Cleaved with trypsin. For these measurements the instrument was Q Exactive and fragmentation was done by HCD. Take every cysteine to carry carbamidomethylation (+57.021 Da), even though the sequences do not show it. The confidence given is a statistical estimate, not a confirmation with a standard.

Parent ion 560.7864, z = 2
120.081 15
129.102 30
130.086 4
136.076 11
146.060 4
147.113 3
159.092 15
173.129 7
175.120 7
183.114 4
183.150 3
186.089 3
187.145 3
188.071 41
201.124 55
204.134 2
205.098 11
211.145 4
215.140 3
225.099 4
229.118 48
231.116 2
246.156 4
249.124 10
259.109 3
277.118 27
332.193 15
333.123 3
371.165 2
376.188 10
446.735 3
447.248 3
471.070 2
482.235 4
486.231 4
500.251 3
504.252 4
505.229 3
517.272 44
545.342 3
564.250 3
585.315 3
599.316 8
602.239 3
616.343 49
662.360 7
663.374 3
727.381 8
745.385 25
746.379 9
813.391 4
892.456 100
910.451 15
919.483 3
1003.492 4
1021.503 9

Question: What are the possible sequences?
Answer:
1) VEFEVGQGQK | almost certain

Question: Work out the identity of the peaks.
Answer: {"y1 +K": 147.113, "y3 +GQ": 332.193, "y5 +GQ": 517.272, "y6 +V": 616.343, "y7 +E": 745.385, "y8 +F": 892.456, "y8^2": 446.735, "y9 +E": 1021.503, "b2 +VE": 229.118, "b3 +F": 376.188, "b4 +E": 505.229, "y1-H2O": 129.102, "y1-NH3": 130.086, "y5-NH3": 500.251, "y6-NH3": 599.316, "y7-H2O": 727.381, "y9-H2O": 1003.492, "a2": 201.124, "internal-GQ": 186.089, "internal-EF-CO": 249.124, "internal-EF-H2O": 259.109, "internal-EF": 277.118, "internal-GQGQ": 371.165, "immonium F": 120.081}

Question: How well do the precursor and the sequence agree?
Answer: By calculation the m/z is 560.7853, which means an error of +2.0 ppm.

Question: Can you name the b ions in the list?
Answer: b2, b3 and b4.

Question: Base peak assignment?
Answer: The identity of the m/z 892.456 peak is y8: the last 8 residues (FEVGQGQK), charge 1+.